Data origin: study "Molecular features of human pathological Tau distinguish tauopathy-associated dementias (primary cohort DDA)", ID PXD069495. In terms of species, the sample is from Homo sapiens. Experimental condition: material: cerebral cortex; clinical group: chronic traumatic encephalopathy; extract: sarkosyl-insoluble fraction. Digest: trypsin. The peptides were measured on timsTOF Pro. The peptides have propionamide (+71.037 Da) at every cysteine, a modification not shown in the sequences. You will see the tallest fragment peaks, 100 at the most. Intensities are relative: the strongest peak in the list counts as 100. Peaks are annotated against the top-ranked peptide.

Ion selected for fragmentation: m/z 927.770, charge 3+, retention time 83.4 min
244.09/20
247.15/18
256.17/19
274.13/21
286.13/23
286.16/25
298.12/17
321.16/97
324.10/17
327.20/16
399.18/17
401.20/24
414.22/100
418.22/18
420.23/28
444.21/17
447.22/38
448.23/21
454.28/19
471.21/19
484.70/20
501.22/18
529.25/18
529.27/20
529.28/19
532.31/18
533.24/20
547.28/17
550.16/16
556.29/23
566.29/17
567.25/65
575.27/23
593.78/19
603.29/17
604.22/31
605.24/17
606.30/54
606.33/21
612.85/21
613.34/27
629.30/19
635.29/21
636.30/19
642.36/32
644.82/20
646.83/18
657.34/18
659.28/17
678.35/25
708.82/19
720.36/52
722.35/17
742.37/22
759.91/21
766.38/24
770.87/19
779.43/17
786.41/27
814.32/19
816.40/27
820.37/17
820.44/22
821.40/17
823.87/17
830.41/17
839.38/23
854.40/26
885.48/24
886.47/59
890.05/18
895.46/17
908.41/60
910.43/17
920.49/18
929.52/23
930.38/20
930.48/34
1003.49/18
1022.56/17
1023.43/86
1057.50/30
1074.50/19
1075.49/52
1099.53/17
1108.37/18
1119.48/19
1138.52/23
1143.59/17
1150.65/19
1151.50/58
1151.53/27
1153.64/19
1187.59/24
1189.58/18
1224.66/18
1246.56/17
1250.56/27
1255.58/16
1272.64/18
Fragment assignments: 321.16: y2 | 420.23: y3 | 606.30: y4 | 720.36: y5 | 908.41: y7 | 1023.43: y8 | 1151.50: y9 | 1250.56: y10 | 854.40: y15^2 | 286.16: b2 | 414.22: b3 | 1074.50: b9 | 1187.59: b10 | 567.25: y9-H2O^2 | 1119.48: y20-NH3^2 | 1057.50: b9-NH3 | 556.29: int(WQIQ)
Rank 1: VWQIQSCSALTGEGVQDGMNWVCK 99%
Chemical formula: C119H185N33O38S3; Intensity explained: 31%; Backbone bonds with an ion: 12 of 23; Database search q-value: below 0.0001; Source protein: ADP-ribosylation factor-like protein 3 (ARL3, P36405); Precursor neutral mass: 2780.288 Da; Residues whose order the peaks leave open: V1-W2, I4-A9, T11-G14, G18-M19, C23-K24